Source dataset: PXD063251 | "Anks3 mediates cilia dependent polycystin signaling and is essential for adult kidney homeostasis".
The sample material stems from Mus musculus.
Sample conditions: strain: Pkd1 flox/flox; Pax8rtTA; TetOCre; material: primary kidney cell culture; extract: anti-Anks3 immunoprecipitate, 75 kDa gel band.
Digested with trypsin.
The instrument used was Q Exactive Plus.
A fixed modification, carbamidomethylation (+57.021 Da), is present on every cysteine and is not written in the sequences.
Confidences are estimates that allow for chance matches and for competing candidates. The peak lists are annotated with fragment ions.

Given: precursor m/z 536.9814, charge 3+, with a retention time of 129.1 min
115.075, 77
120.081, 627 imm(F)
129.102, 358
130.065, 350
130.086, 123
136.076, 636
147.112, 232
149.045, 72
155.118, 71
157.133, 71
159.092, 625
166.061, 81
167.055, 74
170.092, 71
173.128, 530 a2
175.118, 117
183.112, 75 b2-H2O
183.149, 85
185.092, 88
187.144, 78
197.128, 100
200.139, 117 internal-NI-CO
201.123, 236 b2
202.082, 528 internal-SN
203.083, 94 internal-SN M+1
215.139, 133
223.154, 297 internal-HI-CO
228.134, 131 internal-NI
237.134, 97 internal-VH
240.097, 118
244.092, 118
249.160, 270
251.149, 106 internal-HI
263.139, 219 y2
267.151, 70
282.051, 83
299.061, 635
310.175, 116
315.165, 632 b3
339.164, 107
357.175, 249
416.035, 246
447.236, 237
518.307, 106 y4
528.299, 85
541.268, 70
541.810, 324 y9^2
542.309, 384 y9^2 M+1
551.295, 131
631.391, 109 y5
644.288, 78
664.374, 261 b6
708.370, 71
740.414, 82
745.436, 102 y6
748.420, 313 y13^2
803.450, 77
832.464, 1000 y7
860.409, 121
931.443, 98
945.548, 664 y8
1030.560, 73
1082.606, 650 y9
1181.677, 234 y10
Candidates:
- ISNIVHISNLVRPF, confident, 99%
Mass error: +4.7 ppm
Matched intensity: 54%
Cleavages seen: 11 of 13
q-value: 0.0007
From protein: Apoptotic chromatin condensation inducer in the nucleus (Acin1, Q9JIX8)
Position in protein: 1009-1022
Neutral mass: 1607.922 Da